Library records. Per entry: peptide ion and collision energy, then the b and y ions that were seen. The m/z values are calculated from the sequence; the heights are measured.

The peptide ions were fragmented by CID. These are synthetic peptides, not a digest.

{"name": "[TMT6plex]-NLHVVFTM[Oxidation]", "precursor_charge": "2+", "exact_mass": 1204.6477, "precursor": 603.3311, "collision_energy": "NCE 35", "mass": [267.101,344.213,347.216,396.750,414.169,431.728,457.297,470.284,513.238,520.808,612.306,693.424,749.365,792.493,939.561,1040.609], "i": [29,2,31,50,38,1,8,41,15,32,2,55,2,100,45,5], "assignment": ["y2","b1","b4++","b5++","y3","y7++","b2","b6++","y4","b7++","y5","b4","y6","b5","b6","b7"]}

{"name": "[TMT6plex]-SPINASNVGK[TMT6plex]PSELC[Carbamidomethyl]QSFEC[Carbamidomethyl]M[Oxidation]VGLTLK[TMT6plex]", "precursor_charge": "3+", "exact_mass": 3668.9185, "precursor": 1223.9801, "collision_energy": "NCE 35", "mass": [376.276,489.360,590.407,641.382,713.925,760.513,805.967,859.581,870.488,913.494,927.030,1007.046,1012.562,1069.584,1071.075,1074.023,1114.591,1122.549,1166.647,1188.125,1252.646,1295.690,1301.178,1329.689,1332.662,1379.223,1406.179,1426.842,1442.758,1455.714,1479.761,1484.224,1515.279,1523.895,1529.791,1540.766,1591.290,1647.832,1677.369,1817.880], "i": [27,18,18,9,36,45,9,82,36,18,36,18,27,27,45,18,27,45,36,100,55,27,18,36,18,18,18,45,18,18,18,18,18,9,27,18,27,27,27,9], "assignment": ["y1","y2","y3","b4","b10++","y5","b12++","y6","b13++","b7","b14++","b15++","b8","b9","b16++","y16++","b17++","y17++","y8","b18++","b19++","y9","y18++","y19++","b20++","y20++","b21++","b10","y10","b22++","y22++","b23++","y23++","b11","y11","b24++","b25++","b26++","y26++","y13"]}

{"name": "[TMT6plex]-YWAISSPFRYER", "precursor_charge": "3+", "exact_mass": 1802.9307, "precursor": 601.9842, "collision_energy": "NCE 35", "mass": [175.119,304.162,312.167,393.234,434.227,467.225,477.743,521.259,577.801,579.313,613.320,650.350,669.364,706.359,750.896,763.434,815.417,850.466,867.447,937.498], "i": [7,1,2,9,8,5,5,7,3,10,6,37,10,25,9,16,100,27,3,9], "assignment": ["y1","y2","y4++","b1","y6++","y3","y7++","y8++","y9++","b2","y10++","b3","b9++","y11++","b10++","b4","b11++","b5","y6","b6"]}

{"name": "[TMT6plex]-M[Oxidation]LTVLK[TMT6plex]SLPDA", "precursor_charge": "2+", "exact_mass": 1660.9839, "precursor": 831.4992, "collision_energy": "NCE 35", "mass": [430.258,580.878,591.337,624.393,643.400,680.936,690.406,729.462,786.975,803.490,859.509,972.593,1071.661,1172.709,1285.793], "i": [4,12,4,23,8,96,4,8,100,65,8,8,4,8,8], "assignment": ["y6++","b6++","b3","b7++","y10++","b8++","b4","b9++","b10++","b5","y6","y7","y8","y9","y10"]}

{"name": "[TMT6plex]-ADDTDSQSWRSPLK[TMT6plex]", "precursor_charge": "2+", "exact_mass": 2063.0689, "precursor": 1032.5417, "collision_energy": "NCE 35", "mass": [301.207,376.276,416.234,531.261,586.413,632.309,659.377,673.445,696.323,716.891,739.839,747.336,767.415,824.928,829.546,834.368,844.908,882.442,962.426,1015.625,1049.458,1102.657,1230.716,1235.538,1317.748,1391.639,1432.775,1478.671,1533.822,1575.724,1648.849,1688.808], "i": [1,19,19,36,13,6,81,17,1,2,4,100,72,79,23,4,8,16,14,80,7,8,10,6,86,7,1,6,28,2,12,12], "assignment": ["b1","y1","b2","b3","y3","b4","y9++","y4","b10++","y10++","b11++","b5","y11++","y12++","y5","b6","b13++","y13++","b7","y6","b8","y7","y8","b9","y9","b10","y10","b11","y11","b12","y12","b13"]}

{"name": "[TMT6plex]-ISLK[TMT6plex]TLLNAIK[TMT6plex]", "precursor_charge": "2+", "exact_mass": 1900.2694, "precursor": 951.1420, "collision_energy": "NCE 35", "mass": [343.254,376.276,430.286,450.808,489.360,501.331,543.370,557.884,560.397,614.426,671.447,674.440,679.960,706.966,736.502,763.508,780.018,787.524,900.628,1001.676,1114.760,1227.844,1341.887,1358.914,1412.924,1471.998,1526.008,1559.030], "i": [20,81,13,2,32,5,13,17,32,10,55,54,17,72,18,32,100,47,87,87,40,47,44,24,45,10,66,45], "assignment": ["b1","y1","b2","y6++","y2","y7++","b3","b6++","y3","b7++","b8++","y4","y8++","b9++","y9++","b10++","y10++","y5","b4","b5","b6","b7","b8","y8","b9","y9","b10","y10"]}